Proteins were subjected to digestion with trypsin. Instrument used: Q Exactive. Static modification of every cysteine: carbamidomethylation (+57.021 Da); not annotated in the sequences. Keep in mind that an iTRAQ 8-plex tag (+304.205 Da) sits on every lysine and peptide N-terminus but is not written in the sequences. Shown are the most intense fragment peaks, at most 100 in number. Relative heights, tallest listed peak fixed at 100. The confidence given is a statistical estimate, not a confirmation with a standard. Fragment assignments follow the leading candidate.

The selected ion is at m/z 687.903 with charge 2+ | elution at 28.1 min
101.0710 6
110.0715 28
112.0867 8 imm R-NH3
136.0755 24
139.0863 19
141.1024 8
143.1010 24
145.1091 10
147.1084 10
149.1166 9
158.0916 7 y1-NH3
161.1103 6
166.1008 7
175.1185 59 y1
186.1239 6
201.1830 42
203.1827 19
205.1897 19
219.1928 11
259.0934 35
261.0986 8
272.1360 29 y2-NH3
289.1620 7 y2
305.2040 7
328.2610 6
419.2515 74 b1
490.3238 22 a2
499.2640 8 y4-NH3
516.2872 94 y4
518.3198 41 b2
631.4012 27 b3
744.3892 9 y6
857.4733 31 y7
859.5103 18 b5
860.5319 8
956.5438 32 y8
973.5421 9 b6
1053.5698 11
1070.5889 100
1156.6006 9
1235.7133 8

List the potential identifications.
NVLIDNINR
P(correct): 99%
Also possible: -